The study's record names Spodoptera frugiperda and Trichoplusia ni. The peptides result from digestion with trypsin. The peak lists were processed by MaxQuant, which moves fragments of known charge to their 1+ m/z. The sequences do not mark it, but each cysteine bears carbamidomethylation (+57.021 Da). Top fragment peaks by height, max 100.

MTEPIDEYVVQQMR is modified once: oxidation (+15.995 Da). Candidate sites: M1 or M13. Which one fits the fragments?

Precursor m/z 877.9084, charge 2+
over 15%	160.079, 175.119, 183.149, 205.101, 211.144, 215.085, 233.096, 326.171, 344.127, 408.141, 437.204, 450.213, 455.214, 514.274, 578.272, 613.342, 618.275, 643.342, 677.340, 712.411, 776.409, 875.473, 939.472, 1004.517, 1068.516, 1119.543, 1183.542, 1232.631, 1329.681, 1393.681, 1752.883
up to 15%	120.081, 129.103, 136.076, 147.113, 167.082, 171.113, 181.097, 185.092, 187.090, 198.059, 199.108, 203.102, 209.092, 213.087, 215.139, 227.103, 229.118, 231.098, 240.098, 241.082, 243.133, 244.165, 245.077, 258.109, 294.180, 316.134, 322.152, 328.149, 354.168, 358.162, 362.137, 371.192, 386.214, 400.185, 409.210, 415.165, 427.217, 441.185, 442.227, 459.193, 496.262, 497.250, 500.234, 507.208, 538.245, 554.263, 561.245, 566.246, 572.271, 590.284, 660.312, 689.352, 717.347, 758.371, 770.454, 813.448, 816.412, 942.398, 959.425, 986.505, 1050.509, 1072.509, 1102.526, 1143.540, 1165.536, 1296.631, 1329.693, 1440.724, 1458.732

ion(s): y5 at 677.340, y6 at 776.409 and y9 at 1183.542 | fits: M13 | does not fit: M1. The modification is on M13: MTEPIDEYVVQQM(ox)R.

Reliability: 0.99
Peaks accounted for: 136.076 -> immonium Y, 175.119 -> y1, 205.101 -> a2, 215.085 -> b2-H2O, 233.096 -> b2, 322.152 -> y2, 326.171 -> int(PID), 328.149 -> int(TEP), 344.127 -> b3-H2O, 358.162 -> int(IDE), 362.137 -> b3, 386.214 -> y3-CH4SO, 408.141 -> int(DEY), 441.185 -> b4-H2O, 450.213 -> y3, 455.214 -> int(EPID), 459.193 -> b4, 507.208 -> int(DEYV), 514.274 -> y4-CH4SO, 554.263 -> b5-H2O, 561.245 -> y4-NH3, 572.271 -> b5, 578.272 -> y4, 613.342 -> y5-CH4SO, 618.275 -> int(PIDEY), 660.312 -> y5-NH3, 677.340 -> y5, 712.411 -> y6-CH4SO, 717.347 -> int(PIDEYV), 776.409 -> y6, 875.473 -> y7-CH4SO, 939.472 -> y7, 1004.517 -> y8-CH4SO, 1050.509 -> y8-H2O, 1068.516 -> y8, 1119.543 -> y9-CH4SO, 1165.536 -> y9-H2O, 1183.542 -> y9, 1232.631 -> y10-CH4SO, 1296.631 -> y10, 1329.681 -> y11-CH4SO, 1393.681 -> y11, 1458.732 -> y12-CH4SO